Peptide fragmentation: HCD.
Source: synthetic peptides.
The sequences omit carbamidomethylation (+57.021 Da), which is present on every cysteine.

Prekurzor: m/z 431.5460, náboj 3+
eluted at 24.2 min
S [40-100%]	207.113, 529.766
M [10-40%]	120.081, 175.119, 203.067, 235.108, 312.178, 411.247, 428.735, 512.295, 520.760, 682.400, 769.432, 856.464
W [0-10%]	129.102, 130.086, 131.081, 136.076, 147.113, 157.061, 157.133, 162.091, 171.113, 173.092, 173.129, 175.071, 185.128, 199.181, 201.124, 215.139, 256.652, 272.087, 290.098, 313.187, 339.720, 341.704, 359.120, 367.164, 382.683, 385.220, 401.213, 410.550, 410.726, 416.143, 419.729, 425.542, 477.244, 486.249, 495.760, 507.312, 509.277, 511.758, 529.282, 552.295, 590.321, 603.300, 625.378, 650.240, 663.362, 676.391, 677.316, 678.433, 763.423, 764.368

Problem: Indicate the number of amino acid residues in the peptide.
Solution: Its length is 12 residues.

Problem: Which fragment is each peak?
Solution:
175.119,y1+
312.178,y2+
411.247,y3+
512.295,y4+
256.652,y4++
625.378,y5+
682.400,y6+
341.704,y6++
769.432,y7+
385.220,y7++
856.464,y8+
428.735,y8++
486.249,y9++
529.766,y10++
603.300,y11++
235.108,b2+
419.729,y8-H2O++
477.244,y9-H2O++
520.760,y10-H2O++
650.240,b7-H2O+
207.113,a2+
425.542,precursor-H2O+++
157.061,internal SS-H2O
171.113,internal GL
173.129,internal TV-CO
175.071,internal SS
201.124,internal TV
203.067,internal SD
215.139,internal LT
272.087,internal SDS-H2O
290.098,internal SDS
120.081,imm. F

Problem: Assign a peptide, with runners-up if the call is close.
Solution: SFSDSSGLTVHR
ID confidence: 0.99